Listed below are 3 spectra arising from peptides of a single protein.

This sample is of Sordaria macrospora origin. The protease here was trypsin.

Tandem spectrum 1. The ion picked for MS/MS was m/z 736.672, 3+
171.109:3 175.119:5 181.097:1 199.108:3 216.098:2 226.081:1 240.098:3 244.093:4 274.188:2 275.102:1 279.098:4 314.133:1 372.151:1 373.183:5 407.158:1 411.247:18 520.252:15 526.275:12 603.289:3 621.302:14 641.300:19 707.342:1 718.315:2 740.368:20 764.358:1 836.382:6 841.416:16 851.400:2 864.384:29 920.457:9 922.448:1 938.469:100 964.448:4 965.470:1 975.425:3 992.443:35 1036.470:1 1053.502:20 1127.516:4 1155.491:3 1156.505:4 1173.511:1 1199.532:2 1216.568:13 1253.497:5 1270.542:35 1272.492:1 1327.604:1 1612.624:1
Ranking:
- RSEFTNEQYDPTVDDHVR | 0.99
Assignments:
175.12,y1
274.19,y2
411.25,y3
526.28,y4
641.30,y5
740.37,y6
841.42,y7
938.47,y8
1053.50,y9
1216.57,y10
373.18,b3
520.25,b4
621.30,b5
864.38,b7
992.44,b8
1270.54,b10
920.46,y8-H2O
1036.47,y9-NH3
1199.53,y10-NH3
1327.60,y11-NH3
603.29,b5-H2O
718.32,b6-NH3
975.43,b8-NH3
1253.50,b10-NH3
964.45,a8
181.10,internal PT-H2O
199.11,internal PT
216.10,internal TN
226.08,internal NE-H2O
244.09,internal NE
279.10,internal YD
314.13,internal DPT
372.15,internal NEQ
407.16,internal QYD

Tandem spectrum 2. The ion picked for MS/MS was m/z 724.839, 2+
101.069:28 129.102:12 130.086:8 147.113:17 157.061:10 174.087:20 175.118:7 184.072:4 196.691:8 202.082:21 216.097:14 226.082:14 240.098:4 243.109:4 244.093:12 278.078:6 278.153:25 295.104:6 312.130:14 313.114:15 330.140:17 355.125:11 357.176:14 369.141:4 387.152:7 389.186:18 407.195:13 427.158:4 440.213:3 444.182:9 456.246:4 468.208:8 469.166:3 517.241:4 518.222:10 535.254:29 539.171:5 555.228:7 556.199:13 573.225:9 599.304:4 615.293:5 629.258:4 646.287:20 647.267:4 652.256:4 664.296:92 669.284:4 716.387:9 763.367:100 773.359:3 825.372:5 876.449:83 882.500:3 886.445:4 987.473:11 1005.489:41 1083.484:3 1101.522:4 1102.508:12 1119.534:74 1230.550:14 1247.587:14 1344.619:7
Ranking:
- NSQNELVEQEMK | 0.99
Assignments:
147.11,y1
278.15,y2
407.20,y3
535.25,y4
664.30,y5
763.37,y6
876.45,y7
1005.49,y8
1119.53,y9
1247.59,y10
202.08,b2
330.14,b3
444.18,b4
573.23,b5
129.10,y1-H2O
130.09,y1-NH3
389.19,y3-H2O
517.24,y4-H2O
518.22,y4-NH3
646.29,y5-H2O
647.27,y5-NH3
987.47,y8-H2O
1101.52,y9-H2O
1102.51,y9-NH3
615.29,y10-H2O 2+
184.07,b2-H2O
312.13,b3-H2O
313.11,b3-NH3
427.16,b4-NH3
556.20,b5-NH3
669.28,b6-NH3
174.09,a2
216.10,internal SQ
226.08,internal NE-H2O
243.11,internal QN
244.09,internal NE
357.18,internal NEL
369.14,internal EQE-H2O
387.15,internal EQE
456.25,internal NELV

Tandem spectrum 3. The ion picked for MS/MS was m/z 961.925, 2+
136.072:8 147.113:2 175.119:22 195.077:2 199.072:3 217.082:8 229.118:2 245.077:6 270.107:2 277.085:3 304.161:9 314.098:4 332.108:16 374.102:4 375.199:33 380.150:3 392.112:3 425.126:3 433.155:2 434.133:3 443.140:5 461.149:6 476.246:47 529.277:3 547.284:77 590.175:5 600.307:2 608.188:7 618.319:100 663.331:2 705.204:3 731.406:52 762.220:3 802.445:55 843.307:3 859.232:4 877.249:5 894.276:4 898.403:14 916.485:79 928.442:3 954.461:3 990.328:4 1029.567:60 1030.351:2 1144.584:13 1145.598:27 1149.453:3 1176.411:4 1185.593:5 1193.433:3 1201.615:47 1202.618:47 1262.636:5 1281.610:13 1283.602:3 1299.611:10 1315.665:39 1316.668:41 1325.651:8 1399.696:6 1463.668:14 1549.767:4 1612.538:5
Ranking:
- TDDEM(ox)NGDLNALAATAER | 0.99
Assignments:
175.12,y1
304.16,y2
375.20,y3
476.25,y4
547.28,y5
618.32,y6
731.41,y7
802.45,y8
916.49,y9
1029.57,y10
1144.58,y11
1201.62,y12
1315.67,y13
217.08,b2
332.11,b3
461.15,b4
608.19,b5
894.28,b8
529.28,y5-H2O
600.31,y6-H2O
199.07,b2-H2O
314.10,b3-H2O
443.14,b4-H2O
590.18,b5-H2O
705.20,b6-NH3
762.22,b7-NH3
877.25,b8-NH3
990.33,b9-NH3
433.16,a4
229.12,internal DL
245.08,internal DE
277.09,internal EM(ox)
374.10,internal DEM(ox)-H2O
392.11,internal DEM(ox)
434.13,internal M(ox)NGD
1202.62,y12 iso1
1316.67,y13 iso1

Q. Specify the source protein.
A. Myotubularin phosphatase domain-containing protein (SMACR_01920, A0A8S8ZGL7).

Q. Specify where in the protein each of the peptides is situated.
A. RSEFTNEQYDPTVDDHVR (620-637), TDDEMNGDLNALAATAER (660-677), NSQNELVEQEMK (810-821).

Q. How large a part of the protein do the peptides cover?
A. Coverage by residue: 48 of 824 (6%).